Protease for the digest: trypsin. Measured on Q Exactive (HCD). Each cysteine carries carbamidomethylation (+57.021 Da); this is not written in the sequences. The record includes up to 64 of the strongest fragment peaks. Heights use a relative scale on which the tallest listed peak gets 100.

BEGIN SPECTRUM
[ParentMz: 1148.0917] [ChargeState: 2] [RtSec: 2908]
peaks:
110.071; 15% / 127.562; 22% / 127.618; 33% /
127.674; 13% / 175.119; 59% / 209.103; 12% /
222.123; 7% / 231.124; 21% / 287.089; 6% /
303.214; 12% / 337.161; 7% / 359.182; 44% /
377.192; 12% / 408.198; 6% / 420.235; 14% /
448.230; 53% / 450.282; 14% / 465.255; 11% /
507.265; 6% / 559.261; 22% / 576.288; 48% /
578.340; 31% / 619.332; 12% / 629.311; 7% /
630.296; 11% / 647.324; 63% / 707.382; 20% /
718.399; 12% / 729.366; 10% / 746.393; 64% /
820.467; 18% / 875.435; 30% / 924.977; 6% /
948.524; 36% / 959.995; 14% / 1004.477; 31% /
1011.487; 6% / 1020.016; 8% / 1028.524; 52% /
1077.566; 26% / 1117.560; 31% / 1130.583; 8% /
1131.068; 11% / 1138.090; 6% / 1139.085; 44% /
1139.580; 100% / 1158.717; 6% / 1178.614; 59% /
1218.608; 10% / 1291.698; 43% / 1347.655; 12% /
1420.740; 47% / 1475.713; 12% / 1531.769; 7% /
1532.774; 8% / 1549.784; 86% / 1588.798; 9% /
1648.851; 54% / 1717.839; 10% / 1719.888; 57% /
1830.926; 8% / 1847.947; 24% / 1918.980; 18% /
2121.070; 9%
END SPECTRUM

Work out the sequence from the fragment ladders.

Given a precursor m/z of 1148.0917 and a charge of 2+, the neutral mass equals 2294.169 Da.

From a start of water plus a proton (19.018), the y ions read from the C-terminal end:
y1 175.119: +156.101 = R
y2 303.214: +128.095 = K
y3 450.282: +147.068 = F
y4 578.340: +128.058 = Q
y5 707.382: +129.042 = E
y6 820.467: +113.085 = L/I
y7 948.524: +128.057 = Q
y8 1077.566: +129.042 = E
y9 1178.614: +101.048 = T
y10 1291.698: +113.084 = L/I
y11 1420.740: +129.042 = E
y12 1549.784: +129.044 = E
y13 1648.851: +99.067 = V
y14 1719.888: +71.037 = A
y15 1847.947: +128.059 = Q
y16 1918.980: +71.033 = A
MH+ - last y ion: 376.20 = an unresolved gap

b ions: N-terminus first, starting mass one proton (1.007):
b? 377.192: +376.185 = an unresolved gap
b? 448.230: +71.038 = A
b? 576.288: +128.058 = Q
b? 647.324: +71.036 = A
b? 746.393: +99.069 = V
b? 875.435: +129.042 = E
b? 1004.477: +129.042 = E
b? 1117.560: +113.083 = L/I
b? 1218.608: +101.048 = T
b? 1347.655: +129.047 = E
b? 1475.713: +128.058 = Q
b? 1588.798: +113.085 = L/I
b? 1717.839: +129.041 = E
b? 2121.070: +403.231 = an unresolved gap
From the last b ion to the whole peptide (MH+ - H2O): 156.10 = R

Partial sequence: {376.185}AQAVEELTEQLEQFKR. L stands for leucine or isoleucine, which have the same mass.

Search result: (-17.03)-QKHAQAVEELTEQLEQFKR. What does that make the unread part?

(-17.03)-QKH weighs 376.186, for the gap of 376.185.
Whole peptide: calculated 2294.166 Da, measured 2294.169.

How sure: 99%
Annotated peaks:
- 110.071: imm(H)
- 175.119: y1
- 209.103: int(HA)
- 222.123: b2-H2O
- 303.214: y2
- 337.161: int(HAQ)
- 359.182: b3-H2O
- 377.192: b3
- 408.198: int(HAQA)
- 420.235: a4
- 448.230: b4
- 450.282: y3
- 465.255: int(KHAQ)
- 559.261: b5-NH3
- 576.288: b5
- 578.340: y4
- 619.332: a6
- 629.311: b6-H2O
- 630.296: b6-NH3
- 647.324: b6
- 707.382: y5
- 718.399: a7
- 729.366: b7-NH3
- 746.393: b7
- 820.467: y6
- 875.435: b8
- 948.524: y7
- 959.995: y16 2+
- 1004.477: b9
- 1020.016: y17-NH3 2+
- 1028.524: y17 2+
- 1077.566: y8
- 1117.560: b10
- 1139.085: prec-H2O 2+
- 1139.580: prec-NH3 2+
- 1178.614: y9
- 1218.608: b11
- 1291.698: y10
- 1347.655: b12
- 1420.740: y11
- 1475.713: b13
- 1531.769: y12-H2O
- 1532.774: y12-H2O isotope
- 1549.784: y12
- 1588.798: b14
- 1648.851: y13
- 1717.839: b15
- 1719.888: y14
- 1830.926: y15-NH3
- 1847.947: y15
- 1918.980: y16
- 2121.070: b18